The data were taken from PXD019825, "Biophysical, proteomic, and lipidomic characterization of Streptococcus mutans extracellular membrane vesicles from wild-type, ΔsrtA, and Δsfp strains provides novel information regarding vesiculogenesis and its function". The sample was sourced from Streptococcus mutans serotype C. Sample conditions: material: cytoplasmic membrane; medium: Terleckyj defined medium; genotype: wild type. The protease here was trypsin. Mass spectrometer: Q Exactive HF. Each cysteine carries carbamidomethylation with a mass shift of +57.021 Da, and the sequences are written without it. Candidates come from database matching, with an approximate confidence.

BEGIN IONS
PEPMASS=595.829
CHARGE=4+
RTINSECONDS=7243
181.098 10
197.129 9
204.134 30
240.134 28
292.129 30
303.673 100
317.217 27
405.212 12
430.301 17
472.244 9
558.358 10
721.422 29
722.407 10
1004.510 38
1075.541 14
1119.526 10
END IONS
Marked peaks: 204.13 (y2), 317.22 (y3), 430.30 (y4), 558.36 (y5), 721.42 (y6), 240.13 (b2-H2O), 405.21 (LYQ internal)
Possible identities:
1) EKVDPYLRPVYDALYQILGK	high, 90%
Formula: C112H174N26O31
Matched intensity: 40%
Bond coverage: 5 of 19
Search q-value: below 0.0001
Observed mass: 2379.287 Da
Residues the ladder does not order: E1-L14, G19-K20